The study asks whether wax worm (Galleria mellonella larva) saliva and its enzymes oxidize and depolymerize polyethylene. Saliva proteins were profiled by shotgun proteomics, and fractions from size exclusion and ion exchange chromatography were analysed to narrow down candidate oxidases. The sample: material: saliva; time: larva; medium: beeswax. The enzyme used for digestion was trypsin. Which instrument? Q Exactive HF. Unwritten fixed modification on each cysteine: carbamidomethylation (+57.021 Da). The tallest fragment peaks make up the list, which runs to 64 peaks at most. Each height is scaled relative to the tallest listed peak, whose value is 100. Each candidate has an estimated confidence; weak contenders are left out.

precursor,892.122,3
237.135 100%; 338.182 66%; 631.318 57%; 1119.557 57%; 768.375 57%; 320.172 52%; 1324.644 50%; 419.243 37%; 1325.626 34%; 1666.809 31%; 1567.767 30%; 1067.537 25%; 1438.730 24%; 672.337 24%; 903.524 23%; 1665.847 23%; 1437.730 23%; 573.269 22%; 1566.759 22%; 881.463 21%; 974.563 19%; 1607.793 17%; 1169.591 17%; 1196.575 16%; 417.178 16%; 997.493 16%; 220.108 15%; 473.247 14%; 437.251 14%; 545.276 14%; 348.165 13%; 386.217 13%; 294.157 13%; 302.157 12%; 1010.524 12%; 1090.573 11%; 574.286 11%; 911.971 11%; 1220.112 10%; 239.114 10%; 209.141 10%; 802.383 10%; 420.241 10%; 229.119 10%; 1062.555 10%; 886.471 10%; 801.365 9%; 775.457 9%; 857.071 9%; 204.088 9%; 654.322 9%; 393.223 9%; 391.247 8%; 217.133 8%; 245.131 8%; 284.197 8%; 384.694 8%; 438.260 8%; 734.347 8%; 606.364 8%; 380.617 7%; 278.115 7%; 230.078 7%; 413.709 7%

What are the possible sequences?
  VHTVPFGDGVVELGAEWIHGTSPNR	near certain

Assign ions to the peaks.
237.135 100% [b2]; 338.182 66% [b3]; 631.318 57% [y6]; 1119.557 57% [y21(2+)]; 768.375 57% [y7]; 320.172 52% [b3-H2O]; 1324.644 50% [y12]; 419.243 37% [b4-H2O]; 1325.626 34% [n/a]; 1666.809 31% [n/a]; 1567.767 30% [y14 isotope]; 1067.537 25% [y9]; 1438.730 24% [y13 isotope]; 672.337 24% [n/a]; 903.524 23% [n/a]; 1665.847 23% [y15]; 1437.730 23% [y13]; 573.269 22% [int(PFGDGV)]; 1566.759 22% [y14]; 881.463 21% [y8]; 974.563 19% [n/a]; 1607.793 17% [b16]; 1169.591 17% [n/a]; 1196.575 16% [y10]; 417.178 16% [int(PFGD)]; 997.493 16% [y19(2+)]; 220.108 15% [n/a]; 473.247 14% [y4]; 437.251 14% [b4]; 545.276 14% [n/a]; 348.165 13% [n/a]; 386.217 13% [y3]; 294.157 13% [n/a]; 302.157 12% [n/a]; 1010.524 12% [n/a]; 1090.573 11% [b11-H2O]; 574.286 11% [y5]; 911.971 11% [n/a]; 1220.112 10% [n/a]; 239.114 10% [int(HT)]; 209.141 10% [a2]; 802.383 10% [n/a]; 420.241 10% [n/a]; 229.119 10% [int(VE)]; 1062.555 10% [n/a]; 886.471 10% [n/a]; 801.365 9% [n/a]; 775.457 9% [n/a]; 857.071 9% [n/a]; 204.088 9% [n/a]; 654.322 9% [y12-NH3(2+)]; 393.223 9% [n/a]; 391.247 8% [n/a]; 217.133 8% [int(PF-CO)]; 245.131 8% [int(PF)]; 284.197 8% [n/a]; 384.694 8% [y7(2+)]; 438.260 8% [n/a]; 734.347 8% [n/a]; 606.364 8% [n/a]; 380.617 7% [n/a]; 278.115 7% [n/a]; 230.078 7% [int(GDG)]; 413.709 7% [n/a]

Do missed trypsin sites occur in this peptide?
No.

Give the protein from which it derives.
Possible lysine-specific histone demethylase 1-like (LOC113513793, A0ABM3MA76), residues 75 to 99; number of other genes with the same peptide: 1.